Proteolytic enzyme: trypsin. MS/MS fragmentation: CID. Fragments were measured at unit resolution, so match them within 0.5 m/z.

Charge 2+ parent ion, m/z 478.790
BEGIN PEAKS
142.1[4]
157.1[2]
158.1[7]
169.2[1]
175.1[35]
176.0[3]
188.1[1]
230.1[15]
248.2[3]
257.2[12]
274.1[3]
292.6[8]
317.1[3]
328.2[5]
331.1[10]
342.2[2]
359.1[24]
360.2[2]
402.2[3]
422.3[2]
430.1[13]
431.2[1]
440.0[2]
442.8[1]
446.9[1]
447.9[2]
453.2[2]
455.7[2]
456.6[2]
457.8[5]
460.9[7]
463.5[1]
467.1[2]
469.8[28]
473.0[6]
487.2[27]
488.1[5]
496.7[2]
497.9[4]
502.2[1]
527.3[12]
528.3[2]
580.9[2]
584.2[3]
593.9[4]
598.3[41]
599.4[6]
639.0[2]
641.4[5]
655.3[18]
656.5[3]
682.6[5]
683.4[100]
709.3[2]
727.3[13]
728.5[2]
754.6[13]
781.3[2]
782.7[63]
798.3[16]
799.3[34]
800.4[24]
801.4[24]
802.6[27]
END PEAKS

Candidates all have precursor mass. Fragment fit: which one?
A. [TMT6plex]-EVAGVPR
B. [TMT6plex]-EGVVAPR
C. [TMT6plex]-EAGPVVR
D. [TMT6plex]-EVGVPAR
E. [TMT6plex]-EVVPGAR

C, i.e. [TMT6plex]-EAGPVVR. In terms of matched b and y ions, the counts are 4 for A, 4 for B, 11 for C, 4 for D and 4 for E.

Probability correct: 98%
Explained peaks: 175.1 [y(1)], 257.2 [y(2)-NH3], 274.1 [y(2)], 331.1 [a(1)], 359.1 [b(1)], 360.2 [b(1) 13C], 402.2 [a(2)], 430.1 [b(2)], 431.2 [b(2) 13C], 469.8 [p-H2O 2+], 487.2 [b(3)], 488.1 [b(3) 13C], 527.3 [y(5)], 528.3 [y(5) 13C], 584.2 [b(4)], 598.3 [y(6)], 599.4 [y(6) 13C], 655.3 [a(5)], 683.4 [b(5)]